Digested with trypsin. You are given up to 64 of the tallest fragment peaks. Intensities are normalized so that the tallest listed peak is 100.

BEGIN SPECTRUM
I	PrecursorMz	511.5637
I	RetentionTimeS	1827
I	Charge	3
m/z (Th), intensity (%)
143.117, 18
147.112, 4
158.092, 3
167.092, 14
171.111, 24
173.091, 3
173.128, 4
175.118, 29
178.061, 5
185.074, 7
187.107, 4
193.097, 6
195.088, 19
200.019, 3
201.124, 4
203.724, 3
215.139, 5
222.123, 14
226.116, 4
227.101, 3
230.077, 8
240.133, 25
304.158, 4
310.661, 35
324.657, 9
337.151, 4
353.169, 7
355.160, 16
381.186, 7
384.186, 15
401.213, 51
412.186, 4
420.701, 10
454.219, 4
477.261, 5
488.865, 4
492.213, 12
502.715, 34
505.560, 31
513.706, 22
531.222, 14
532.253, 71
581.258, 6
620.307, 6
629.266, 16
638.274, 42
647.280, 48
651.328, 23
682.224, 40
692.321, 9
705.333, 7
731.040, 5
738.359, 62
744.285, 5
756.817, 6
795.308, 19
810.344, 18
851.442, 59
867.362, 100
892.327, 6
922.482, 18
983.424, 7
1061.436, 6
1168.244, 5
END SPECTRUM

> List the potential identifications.
EKDVGHGYDMPER
Reliability: confident

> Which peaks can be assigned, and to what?
mz,ion
158.092,y1-NH3
167.092,internal GH-CO
175.118,y1
195.088,internal GH
227.101,internal PE
240.133,b2-H2O
304.158,y2
324.657,b6-H2O++
353.169,b7-H2O++
355.160,b3-H2O
384.186,y3-NH3
401.213,y3
492.213,b9-H2O++
502.715,y8++
505.560,precursor-H2O+++
531.222,y9++
532.253,y4
629.266,y5-H2O
638.274,y11++
647.280,y5
705.333,b7-H2O
810.344,y6
867.362,y7
983.424,b9-H2O
1061.436,y9